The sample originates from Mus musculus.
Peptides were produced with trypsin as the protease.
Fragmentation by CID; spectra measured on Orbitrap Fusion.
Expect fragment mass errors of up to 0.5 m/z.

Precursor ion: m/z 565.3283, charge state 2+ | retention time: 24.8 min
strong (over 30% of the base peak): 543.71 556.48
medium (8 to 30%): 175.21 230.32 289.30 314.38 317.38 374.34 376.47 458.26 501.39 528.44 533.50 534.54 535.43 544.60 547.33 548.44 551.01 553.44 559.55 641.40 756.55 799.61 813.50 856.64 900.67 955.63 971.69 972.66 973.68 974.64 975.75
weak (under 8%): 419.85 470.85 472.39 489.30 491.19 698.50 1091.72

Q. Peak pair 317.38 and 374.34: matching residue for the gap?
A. The gap equals 56.96 and corresponds to glycine (G), which has a residue mass of 57.02.

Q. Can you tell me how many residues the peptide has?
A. 10 residues in total.

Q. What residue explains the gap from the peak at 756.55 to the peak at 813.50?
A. Taking the difference yields 56.95, in agreement with glycine (G), residue mass 57.02.

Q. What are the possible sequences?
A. [TMT6plex]-SGPGLGTGVR [0.99]

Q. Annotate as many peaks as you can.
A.
  175.21 y1
  489.30 y5
  756.55 y8
  813.50 y9
  317.38 b1
  374.34 b2
  528.44 b4
  641.40 b5
  698.50 b6
  799.61 b7
  856.64 b8
  955.63 b9
  314.38 y3-NH3
  472.39 y5-NH3
  289.30 a1
  556.48 precursor-H2O++

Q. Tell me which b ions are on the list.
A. b1, b2, b4, b5, b6, b7, b8 and b9.

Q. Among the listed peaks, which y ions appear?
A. y1, y5, y8 and y9.

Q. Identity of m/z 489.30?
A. Ion: y5. m/z: 489.30. Corresponds to the last 5 residues (GTGVR), charge 1+.

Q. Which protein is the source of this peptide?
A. Filamin-C (Flnc, Q8VHX6), residues 1450 to 1459.